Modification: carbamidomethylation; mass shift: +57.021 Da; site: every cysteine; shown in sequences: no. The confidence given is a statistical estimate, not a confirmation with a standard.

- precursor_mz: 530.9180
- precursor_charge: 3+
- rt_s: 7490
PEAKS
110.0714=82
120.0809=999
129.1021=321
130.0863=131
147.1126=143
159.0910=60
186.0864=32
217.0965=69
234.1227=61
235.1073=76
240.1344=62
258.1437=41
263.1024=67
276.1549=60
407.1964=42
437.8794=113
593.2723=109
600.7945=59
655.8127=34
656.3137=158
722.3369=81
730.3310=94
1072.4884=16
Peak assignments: y1 +K = 147.1126, y2 +E = 276.1549, y3 +M = 407.1964, y4 +W = 593.2723, y5 +H = 730.3310, y8 +DVQ = 1072.4884, y9++ +K = 600.7945, y11++ +DQ = 722.3369, b2 +FD = 263.1024, y1-H2O = 129.1021, y1-NH3 = 130.0863, y2-H2O = 258.1437, y10-H2O++ = 655.8127, y10-NH3++ = 656.3137, a2 = 235.1073, imm(H) = 110.0714, imm(F) = 120.0809, imm(W) = 159.0910
Ranking:
#1 FDQKDVQHWMEK (prob. 0.99)
Formula: C71H103N19O21S | Calculated monoisotopic mass: 1589.7297 Da | Mass error: +1.6 ppm | Matched intensity: 88% | Bonds covered: 9 of 11 | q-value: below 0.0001 | Protein's organism: Pseudomonas putida | Measured neutral mass: 1589.732 Da | Residues the ladder does not order: D5-Q7

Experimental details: The sample originates from Pseudomonas putida KT2440. Recorded for this sample: strain: PaW85 (KT2440 isogenic); material: whole cells; genotype: rluA deletion; medium: M9 glucose + casamino acids; time: mid-log phase. Proteolytic enzyme: trypsin. The peptides were measured on LTQ Orbitrap XL.